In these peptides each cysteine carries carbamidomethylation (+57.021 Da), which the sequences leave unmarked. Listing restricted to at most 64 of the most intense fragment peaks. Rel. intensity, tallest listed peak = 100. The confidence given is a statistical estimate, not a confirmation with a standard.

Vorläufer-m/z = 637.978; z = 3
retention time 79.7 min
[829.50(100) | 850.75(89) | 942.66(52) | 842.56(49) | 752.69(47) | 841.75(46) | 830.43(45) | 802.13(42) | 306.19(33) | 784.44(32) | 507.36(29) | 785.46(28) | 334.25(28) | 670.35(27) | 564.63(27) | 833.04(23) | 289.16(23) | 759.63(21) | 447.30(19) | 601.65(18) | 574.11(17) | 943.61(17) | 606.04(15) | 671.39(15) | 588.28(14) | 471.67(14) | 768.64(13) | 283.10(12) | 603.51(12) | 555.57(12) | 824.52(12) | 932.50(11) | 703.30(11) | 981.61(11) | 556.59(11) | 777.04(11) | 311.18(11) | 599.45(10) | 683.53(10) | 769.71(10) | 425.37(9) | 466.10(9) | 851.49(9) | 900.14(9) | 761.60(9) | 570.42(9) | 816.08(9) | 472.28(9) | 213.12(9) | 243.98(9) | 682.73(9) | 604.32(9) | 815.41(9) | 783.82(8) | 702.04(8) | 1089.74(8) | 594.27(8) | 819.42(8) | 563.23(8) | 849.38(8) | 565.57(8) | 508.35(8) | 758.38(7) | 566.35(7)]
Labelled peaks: 507.36 -> y5, 670.35 -> y6 +Y, 784.44 -> y7 +N, 574.11 -> y10++ +TNF, 682.73 -> y12++ +SM, 777.04 -> y14++ +ST, 850.75 -> y15++ +F, 900.14 -> y16++ +V, 213.12 -> b2 +IV, 447.30 -> b4 +FS, 981.61 -> b9, 703.30 -> b12++ +FNY, 833.04 -> b15++ +SAT, 849.38 -> b8-H2O, 425.37 -> b8-H2O++, 508.35 -> y5 isotope, 671.39 -> y6 isotope
Likeliest peptide: IVFSTSMTNFNYSATTK - 99%
Formula: C85H130N20O28S
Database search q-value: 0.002
Protein match: FMN-dependent NADH:quinone oxidoreductase (azoR, Q600K1)
Location: 82-98
Protein's organism: Mesomycoplasma hyopneumoniae
Order not shown by the fragments: S6-M7, T8-N9, S13-T15, T16-K17

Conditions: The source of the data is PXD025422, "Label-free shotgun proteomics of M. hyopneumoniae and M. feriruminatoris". Species in the dataset: Mesomycoplasma hyopneumoniae 232 and Mycoplasma feriruminatoris. Sample details: strain: 232; material: cells; medium: Hayflick medium without glucose with 0.5% sodium pyruvate; time: 48 h growth. The proteins had been digested by trypsin. Note that the data were acquired on LTQ Orbitrap Velos with CID fragmentation. Fragment masses are of low resolution, good to about 0.5 m/z.